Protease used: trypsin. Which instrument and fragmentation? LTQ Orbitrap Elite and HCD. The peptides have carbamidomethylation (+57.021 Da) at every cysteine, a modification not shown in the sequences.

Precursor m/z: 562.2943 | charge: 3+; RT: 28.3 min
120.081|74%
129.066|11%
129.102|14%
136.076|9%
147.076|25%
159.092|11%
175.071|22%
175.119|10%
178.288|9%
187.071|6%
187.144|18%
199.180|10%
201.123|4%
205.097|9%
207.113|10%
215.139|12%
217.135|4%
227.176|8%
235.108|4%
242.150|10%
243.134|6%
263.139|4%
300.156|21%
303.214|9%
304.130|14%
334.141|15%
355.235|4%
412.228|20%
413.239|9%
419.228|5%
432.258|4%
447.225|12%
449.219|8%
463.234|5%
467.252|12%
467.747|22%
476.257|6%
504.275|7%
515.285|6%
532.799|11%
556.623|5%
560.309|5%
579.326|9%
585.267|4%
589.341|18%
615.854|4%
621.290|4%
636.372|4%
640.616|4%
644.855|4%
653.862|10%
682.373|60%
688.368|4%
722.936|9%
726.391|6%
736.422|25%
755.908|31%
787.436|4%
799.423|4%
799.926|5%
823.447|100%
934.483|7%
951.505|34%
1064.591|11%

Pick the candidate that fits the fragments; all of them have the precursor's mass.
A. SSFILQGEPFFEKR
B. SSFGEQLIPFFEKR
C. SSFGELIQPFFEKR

C, that is, SSFGELIQPFFEKR. b and y ions that find a matching peak: 11 for A, 13 for B and 18 for C.

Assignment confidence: almost certain, 99%
Interpreted peaks: 120.081 -> Imm-F; 147.076 -> a2; 175.071 -> b2; 175.119 -> y1; 187.071 -> int(GE); 199.180 -> int(LI-28); 205.097 -> int(FG); 207.113 -> int(SF-28); 215.139 -> int(EL-28); 227.176 -> int(LI); 235.108 -> int(SF); 242.150 -> int(IQ); 243.134 -> int(EL); 300.156 -> int(GEL); 303.214 -> y2; 304.130 -> b3-18; 334.141 -> int(FGE); 355.235 -> int(LIQ); 412.228 -> y6(2+); 413.239 -> int(GELI); 432.258 -> y3; 447.225 -> int(FGEL); 467.252 -> y7-18(2+); 467.747 -> y7-17(2+); 476.257 -> y7(2+); 504.275 -> y12(3+); 532.799 -> y8(2+); 556.623 -> precursor-17(3+); 579.326 -> y4; 589.341 -> y9(2+); 621.290 -> b6; 644.855 -> y10-18(2+); 653.862 -> y10(2+); 682.373 -> y11(2+); 726.391 -> y5; 755.908 -> y12(2+); 799.423 -> y13(2+); 799.926 -> y13(2+) 13C; 823.447 -> y6; 934.483 -> y7-17; 951.505 -> y7; 1064.591 -> y8